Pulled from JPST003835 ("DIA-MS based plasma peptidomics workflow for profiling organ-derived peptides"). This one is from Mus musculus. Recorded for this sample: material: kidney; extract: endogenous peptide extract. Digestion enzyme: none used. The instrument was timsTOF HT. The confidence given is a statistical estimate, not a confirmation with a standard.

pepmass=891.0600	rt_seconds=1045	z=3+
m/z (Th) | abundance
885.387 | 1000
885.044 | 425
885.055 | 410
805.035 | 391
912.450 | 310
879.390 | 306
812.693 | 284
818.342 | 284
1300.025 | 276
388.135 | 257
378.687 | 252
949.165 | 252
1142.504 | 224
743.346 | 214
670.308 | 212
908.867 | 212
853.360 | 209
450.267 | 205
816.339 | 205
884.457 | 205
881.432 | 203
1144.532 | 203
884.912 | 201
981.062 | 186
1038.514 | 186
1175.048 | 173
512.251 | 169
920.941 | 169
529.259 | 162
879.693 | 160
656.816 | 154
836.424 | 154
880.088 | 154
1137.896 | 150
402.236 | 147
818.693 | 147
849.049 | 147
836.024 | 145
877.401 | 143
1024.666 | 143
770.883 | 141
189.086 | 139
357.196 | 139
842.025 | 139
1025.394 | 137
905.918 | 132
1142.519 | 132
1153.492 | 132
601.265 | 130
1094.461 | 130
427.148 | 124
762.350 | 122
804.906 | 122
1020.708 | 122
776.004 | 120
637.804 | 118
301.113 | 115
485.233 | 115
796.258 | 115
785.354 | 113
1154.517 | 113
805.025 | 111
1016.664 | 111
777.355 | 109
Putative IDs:
- EEEGEEEAAKEEAEAQGVRDHESL, probability 90%
Modified residues: none
Elemental formula: C107H167N31O49
Calculated mass: 2670.1529 Da
Precursor error: +2.0 ppm
Backbone bonds with an ion: 9 of 23
Source protein: Hepatoma-derived growth factor (Hdgf, P51859)
Measured neutral mass: 2670.158 Da
Ion assignments:
mz,ion
485.233,y(4)
378.687,y(6)++
912.450,y(8)
785.354,y(14)++
884.912,y(16)++
1142.519,y(21)++
805.025,y(22)+++
388.135,b(3)
816.339,b(15)++
908.867,b(17)++
512.251,y(9)-NH3++
427.148,b(4)-H2O
1153.492,b(21)-H2O++
885.055,p-H2O+++
885.387,p-NH3+++